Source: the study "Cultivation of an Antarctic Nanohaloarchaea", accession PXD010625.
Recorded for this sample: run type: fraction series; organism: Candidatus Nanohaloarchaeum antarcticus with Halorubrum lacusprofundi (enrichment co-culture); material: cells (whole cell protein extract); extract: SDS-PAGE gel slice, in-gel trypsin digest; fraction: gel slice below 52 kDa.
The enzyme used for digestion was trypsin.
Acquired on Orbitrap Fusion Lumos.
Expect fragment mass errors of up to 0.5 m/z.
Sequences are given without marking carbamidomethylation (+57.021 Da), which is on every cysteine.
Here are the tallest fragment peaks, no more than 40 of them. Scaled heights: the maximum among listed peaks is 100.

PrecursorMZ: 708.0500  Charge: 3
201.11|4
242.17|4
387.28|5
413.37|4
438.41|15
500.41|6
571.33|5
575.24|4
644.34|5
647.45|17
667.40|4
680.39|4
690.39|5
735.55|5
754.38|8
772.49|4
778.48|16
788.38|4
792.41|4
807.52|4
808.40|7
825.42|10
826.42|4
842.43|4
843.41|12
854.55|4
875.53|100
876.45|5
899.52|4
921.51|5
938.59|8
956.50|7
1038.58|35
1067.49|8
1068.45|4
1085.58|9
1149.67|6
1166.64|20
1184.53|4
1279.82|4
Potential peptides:
#1 ETVLQNSALQYPMFLVLR 99%
PTMs: none | Molecular formula: C97H156N24O27S | Calculated monoisotopic mass: 2121.1292 Da | Cleavages seen: 10 of 17 | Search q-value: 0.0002 | Precursor neutral mass: 2121.128 Da | Stretches of unproven order: E1-Q5, N6-S7, V16-R18
Ions assigned:
m/z 875.53: y7
m/z 1038.58: y8
m/z 1166.64: y9
m/z 647.45: y5
m/z 778.48: y6
m/z 438.41: y7++
m/z 843.41: b8
m/z 825.42: b8-H2O
m/z 1067.49: b10-NH3
m/z 754.38: b7-H2O
m/z 956.50: b9
m/z 1149.67: y9-NH3
m/z 500.41: y4
m/z 571.33: b5
m/z 876.45: y7 isotope
m/z 387.28: y3
m/z 1279.82: y10
m/z 772.49: b7
m/z 1068.45: b10-NH3 isotope